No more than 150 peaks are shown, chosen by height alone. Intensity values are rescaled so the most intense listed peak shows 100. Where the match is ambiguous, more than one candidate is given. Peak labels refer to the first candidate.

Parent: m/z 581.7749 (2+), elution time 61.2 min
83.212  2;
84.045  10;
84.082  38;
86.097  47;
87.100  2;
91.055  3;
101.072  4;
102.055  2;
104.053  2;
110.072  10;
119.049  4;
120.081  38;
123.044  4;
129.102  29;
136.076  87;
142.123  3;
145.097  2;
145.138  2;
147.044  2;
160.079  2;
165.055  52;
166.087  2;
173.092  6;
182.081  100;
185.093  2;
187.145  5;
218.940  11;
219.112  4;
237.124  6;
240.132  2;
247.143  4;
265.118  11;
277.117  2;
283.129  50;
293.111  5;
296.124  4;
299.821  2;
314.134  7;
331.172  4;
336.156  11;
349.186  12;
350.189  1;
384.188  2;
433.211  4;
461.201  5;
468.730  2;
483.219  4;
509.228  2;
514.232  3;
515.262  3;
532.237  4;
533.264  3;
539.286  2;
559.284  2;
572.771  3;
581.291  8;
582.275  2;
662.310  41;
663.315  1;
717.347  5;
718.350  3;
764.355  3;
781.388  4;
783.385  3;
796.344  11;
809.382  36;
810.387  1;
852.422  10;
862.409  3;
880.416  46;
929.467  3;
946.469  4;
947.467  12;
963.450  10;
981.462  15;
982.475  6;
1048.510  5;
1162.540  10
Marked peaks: 182.08 = y1, 283.13 = y2, 349.19 = b3, 533.26 = b5, 662.31 = b6, 809.38 = b7, 880.42 = b8, 981.46 = b9, 265.12 = y2-H2O, 336.16 = y3-H2O, 483.22 = y4-H2O, 796.34 = y7-H2O, 331.17 = b3-H2O, 515.26 = b5-H2O, 862.41 = b8-H2O, 963.45 = b9-H2O, 781.39 = a7, 852.42 = a8, 572.77 = prec-H2O++, 1162.54 = prec, 145.10 = int(AT-CO), 173.09 = int(AT), 185.09 = int(PS), 219.11 = int(FA), 277.12 = int(EF), 296.12 = int(PSE-H2O), 314.13 = int(PSE), 461.20 = int(PSEF), 532.24 = int(PSEFA), 84.05 = imm(E-H2O), 84.08 = imm(K-NH3), 102.06 = imm(E), 120.08 = imm(F), 136.08 = imm(Y), 350.19 = b3 isotope, 663.32 = b6 isotope, 810.39 = b7 isotope
Best match: KGYPSEFATY
ID confidence: 0.99
Chemical formula: C55H75N11O17; Calculated mass: 1161.5342 Da; Error: +0.9 ppm; Share of listed intensity explained: 68%; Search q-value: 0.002; From protein: Casein kinase I isoform delta (CSNK1D, P48730)

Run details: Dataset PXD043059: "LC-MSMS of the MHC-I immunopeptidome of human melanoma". organism=Homo sapiens. Sample details: extract: MHC class I immunoprecipitated peptides. A protease was not used on the sample before the peptides were measured. Instrument for these spectra: orbitrap.